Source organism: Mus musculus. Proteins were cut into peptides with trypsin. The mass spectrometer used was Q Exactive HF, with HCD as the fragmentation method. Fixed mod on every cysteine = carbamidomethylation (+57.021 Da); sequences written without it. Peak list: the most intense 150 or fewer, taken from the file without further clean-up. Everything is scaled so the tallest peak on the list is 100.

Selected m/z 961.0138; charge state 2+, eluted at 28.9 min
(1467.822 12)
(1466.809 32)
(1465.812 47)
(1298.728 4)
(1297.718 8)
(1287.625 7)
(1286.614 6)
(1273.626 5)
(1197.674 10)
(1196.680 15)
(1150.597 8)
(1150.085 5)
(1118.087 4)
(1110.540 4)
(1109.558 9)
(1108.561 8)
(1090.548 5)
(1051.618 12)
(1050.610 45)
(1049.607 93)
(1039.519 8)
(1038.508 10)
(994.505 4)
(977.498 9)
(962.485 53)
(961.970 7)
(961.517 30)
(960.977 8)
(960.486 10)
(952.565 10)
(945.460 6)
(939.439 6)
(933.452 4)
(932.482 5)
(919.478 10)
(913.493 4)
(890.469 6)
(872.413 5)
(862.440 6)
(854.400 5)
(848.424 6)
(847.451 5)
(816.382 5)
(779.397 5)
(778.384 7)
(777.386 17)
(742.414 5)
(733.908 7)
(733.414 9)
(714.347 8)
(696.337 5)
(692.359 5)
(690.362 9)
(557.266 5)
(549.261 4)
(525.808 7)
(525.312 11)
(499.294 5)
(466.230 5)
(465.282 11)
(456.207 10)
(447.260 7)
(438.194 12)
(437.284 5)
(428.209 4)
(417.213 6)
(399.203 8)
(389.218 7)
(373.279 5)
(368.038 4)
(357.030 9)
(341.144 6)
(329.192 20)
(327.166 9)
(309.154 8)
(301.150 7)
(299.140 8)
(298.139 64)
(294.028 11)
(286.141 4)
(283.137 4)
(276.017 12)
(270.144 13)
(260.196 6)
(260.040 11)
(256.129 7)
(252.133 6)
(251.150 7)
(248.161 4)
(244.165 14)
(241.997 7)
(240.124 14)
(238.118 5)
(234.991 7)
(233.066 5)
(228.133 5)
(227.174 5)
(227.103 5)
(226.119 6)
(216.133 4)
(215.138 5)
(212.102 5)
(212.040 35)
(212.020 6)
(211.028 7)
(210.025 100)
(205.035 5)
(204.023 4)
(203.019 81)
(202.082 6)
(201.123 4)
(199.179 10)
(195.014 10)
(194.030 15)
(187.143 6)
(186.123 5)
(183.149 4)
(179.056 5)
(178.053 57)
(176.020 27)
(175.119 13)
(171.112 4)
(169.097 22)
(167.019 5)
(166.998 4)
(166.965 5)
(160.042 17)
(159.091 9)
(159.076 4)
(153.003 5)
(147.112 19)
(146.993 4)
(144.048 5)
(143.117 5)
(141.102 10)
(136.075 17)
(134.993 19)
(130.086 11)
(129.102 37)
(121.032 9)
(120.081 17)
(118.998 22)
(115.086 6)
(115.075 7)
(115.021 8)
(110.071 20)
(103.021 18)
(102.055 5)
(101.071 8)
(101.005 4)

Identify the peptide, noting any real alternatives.
* SAPAEPATFPPISGVGLPGR, 0.99

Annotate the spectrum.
{"102.06": "imm E", "120.08": "imm F", "159.08": "b2", "175.12": "y1", "228.13": "a3", "238.12": "b3-H2O", "252.13": "internal PAT-H2O", "256.13": "b3", "270.14": "internal PAT", "298.14": "internal PAE", "299.14": "internal PAE 13C", "301.15": "internal SGVG", "309.15": "b4-H2O", "327.17": "b4", "329.19": "y3", "417.21": "internal PATF", "438.19": "b5-H2O", "456.21": "b5", "466.23": "internal PAEPA", "499.29": "y5", "525.31": "y11^2+", "733.41": "y15^2+", "742.41": "y8", "854.40": "b9-H2O", "872.41": "b9", "952.57": "y10", "1049.61": "y11", "1050.61": "y11 13C", "1051.62": "y11 13C2", "1196.68": "y12", "1197.67": "y12 13C", "1297.72": "y13", "1298.73": "y13 13C", "1465.81": "y15", "1466.81": "y15 13C", "1467.82": "y15 13C2"}

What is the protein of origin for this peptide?
Uncharacterized protein CXorf49 homolog (Q9D454), residues 336 to 355.

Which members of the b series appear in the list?
b2, b3, b4, b5 and b9.

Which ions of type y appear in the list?
y1, y3, y5, y8, y10, y11, y12, y13 and y15.